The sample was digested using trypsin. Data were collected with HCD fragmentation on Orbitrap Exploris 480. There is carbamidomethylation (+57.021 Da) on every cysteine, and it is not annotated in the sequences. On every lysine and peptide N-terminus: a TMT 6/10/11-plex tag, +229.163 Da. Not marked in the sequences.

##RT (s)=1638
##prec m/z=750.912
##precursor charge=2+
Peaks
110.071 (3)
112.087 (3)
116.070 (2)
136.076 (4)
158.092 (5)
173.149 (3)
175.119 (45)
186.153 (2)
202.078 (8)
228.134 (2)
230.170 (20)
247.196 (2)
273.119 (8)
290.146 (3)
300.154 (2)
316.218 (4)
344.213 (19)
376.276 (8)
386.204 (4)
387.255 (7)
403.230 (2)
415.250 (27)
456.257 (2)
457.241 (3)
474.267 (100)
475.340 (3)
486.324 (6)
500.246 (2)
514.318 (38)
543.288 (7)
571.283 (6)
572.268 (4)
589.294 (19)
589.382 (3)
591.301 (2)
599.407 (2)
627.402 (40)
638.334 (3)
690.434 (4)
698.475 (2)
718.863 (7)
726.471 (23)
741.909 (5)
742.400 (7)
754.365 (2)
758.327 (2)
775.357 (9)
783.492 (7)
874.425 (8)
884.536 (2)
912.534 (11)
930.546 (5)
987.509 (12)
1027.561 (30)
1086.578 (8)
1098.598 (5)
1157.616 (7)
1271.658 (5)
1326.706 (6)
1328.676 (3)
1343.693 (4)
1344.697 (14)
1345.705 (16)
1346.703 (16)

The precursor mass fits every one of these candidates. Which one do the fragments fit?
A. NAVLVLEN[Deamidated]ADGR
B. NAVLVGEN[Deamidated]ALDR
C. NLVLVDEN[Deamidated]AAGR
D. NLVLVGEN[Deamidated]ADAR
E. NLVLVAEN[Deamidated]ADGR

B
Matched b and y ions: 12 for A, 20 for B, 4 for C, 4 for D and 4 for E.

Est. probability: 0.99
Ions assigned: 112.087 imm. R-NH3, 158.092 y1-NH3, 175.119 y1, 230.170 tag ion, 273.119 y2-NH3, 290.146 y2, 300.154 int(N[Deamidated]AL), 316.218 a1, 344.213 b1, 386.204 y3-NH3, 387.255 a2, 403.230 y3, 415.250 b2, 456.257 y4-H2O, 457.241 y4-NH3, 474.267 y4, 486.324 a3, 514.318 b3, 571.283 y5-H2O, 572.268 y5-NH3, 589.294 y5, 599.407 a4, 627.402 b4, 698.475 a5, 726.471 b5, 741.909 precursor-H2O++, 742.400 precursor-NH3++, 758.327 y7-NH3, 775.357 y7, 783.492 b6, 874.425 y8, 884.536 a7, 912.534 b7, 987.509 y9, 1027.561 b8, 1086.578 y10, 1098.598 b9, 1157.616 y11, 1326.706 b11